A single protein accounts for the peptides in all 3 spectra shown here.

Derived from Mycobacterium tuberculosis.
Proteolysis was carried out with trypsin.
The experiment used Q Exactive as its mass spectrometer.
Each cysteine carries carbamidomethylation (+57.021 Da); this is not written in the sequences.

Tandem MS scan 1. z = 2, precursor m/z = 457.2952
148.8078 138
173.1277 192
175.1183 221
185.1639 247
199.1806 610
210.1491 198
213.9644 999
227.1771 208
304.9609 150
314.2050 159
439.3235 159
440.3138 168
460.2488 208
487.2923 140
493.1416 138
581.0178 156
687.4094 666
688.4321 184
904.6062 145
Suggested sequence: LLSLNVVR
Chance of being right: 95%
Ions assigned:
175.12: y1
199.18: a2
227.18: b2
314.21: b3
487.29: y4
687.41: y6

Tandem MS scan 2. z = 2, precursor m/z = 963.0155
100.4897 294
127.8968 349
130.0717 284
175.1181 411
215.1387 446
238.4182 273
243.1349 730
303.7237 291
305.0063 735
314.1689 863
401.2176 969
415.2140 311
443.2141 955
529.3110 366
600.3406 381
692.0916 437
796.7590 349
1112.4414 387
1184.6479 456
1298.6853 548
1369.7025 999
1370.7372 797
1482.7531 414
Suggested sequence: IEAEIADLEDILAKPER
Chance of being right: 99%
Ions assigned:
175.12: y1
215.14: a2
243.13: b2
314.17: b3
401.22: y3
443.21: b4
529.31: y4
600.34: y5
1298.69: y11

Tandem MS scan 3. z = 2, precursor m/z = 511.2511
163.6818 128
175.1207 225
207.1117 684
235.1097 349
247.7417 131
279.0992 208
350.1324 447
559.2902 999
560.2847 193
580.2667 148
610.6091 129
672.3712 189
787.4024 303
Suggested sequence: AYDLPEASR
Chance of being right: 99%
Ions assigned:
175.12: y1
207.11: a2
235.11: b2
279.10: YD internal
350.13: b3
559.29: y5
560.28: b5
672.37: y6
787.40: y7

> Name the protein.
DNA gyrase subunit A (gyrA, P9WG47).

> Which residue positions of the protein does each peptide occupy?
IEAEIADLEDILAKPER (458-474), AYDLPEASR (581-589), LLSLNVVR (711-718).

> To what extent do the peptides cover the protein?
Of 838 residues, they cover 34 (4%).